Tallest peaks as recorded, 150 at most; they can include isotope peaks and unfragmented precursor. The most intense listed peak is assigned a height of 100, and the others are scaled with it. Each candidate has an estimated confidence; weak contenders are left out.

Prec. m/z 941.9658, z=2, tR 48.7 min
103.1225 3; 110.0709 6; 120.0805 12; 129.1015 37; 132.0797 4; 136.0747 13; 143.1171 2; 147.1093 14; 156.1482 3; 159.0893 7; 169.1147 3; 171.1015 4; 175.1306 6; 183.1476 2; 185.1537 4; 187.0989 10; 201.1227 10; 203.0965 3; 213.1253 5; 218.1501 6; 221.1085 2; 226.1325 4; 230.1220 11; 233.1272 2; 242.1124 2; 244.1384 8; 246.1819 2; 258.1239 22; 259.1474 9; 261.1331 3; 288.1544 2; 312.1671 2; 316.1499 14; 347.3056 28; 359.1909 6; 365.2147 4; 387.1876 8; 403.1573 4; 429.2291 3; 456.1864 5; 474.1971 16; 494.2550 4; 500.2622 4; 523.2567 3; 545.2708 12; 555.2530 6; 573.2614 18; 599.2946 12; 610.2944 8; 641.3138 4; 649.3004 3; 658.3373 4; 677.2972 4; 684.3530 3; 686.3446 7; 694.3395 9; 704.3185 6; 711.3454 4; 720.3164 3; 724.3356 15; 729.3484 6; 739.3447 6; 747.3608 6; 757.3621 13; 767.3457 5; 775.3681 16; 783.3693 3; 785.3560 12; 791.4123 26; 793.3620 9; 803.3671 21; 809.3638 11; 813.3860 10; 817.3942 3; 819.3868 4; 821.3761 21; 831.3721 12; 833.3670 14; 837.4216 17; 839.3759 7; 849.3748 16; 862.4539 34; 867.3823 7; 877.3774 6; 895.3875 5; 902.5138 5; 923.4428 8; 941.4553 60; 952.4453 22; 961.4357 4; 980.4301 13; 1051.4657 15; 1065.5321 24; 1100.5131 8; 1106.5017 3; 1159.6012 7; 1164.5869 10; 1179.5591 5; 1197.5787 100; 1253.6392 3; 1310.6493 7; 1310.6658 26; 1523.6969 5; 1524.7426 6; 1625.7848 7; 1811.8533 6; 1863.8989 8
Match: AWTDVLPYKDAEEFAK
Confidence in the match: 0.99
Close rivals: none close
Formula: C88H127N19O27; Theoretical neutral mass: 1881.9149 Da; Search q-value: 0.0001; Measured neutral mass: 1881.917 Da; Residues whose order the peaks leave open: Y8-K9, A11-E12
Fragment assignments: 1197.5787 -> y10 | 129.1015 -> y1-H2O | 1310.6658 -> y11 | 258.1239 -> b2 | 573.2614 -> b5 | 474.1971 -> b4 | 147.1093 -> y1 | 316.1499 -> internal-TDV | 136.0747 -> imm(Y) | 599.2946 -> y10 2+ | 120.0805 -> imm(F) | 545.2708 -> a5 | 809.3638 -> y7 | 201.1227 -> y2-NH3 | 813.3860 -> y14 2+ | 694.3395 -> y6 | 1100.5131 -> y9 | 159.0893 -> imm(W) | 1625.7848 -> y14 | 686.3446 -> b6 | 1811.8533 -> y15 | 704.3185 -> internal-PYKDAE | 218.1501 -> y2 | 555.2530 -> b5-H2O | 1524.7426 -> y13 | 1179.5591 -> y10-H2O | 456.1864 -> b4-H2O | 494.2550 -> y4 | 365.2147 -> y3 | 677.2972 -> y6-NH3 | 403.1573 -> internal-WTD | 429.2291 -> internal-TDVL

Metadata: The digesting enzyme was trypsin.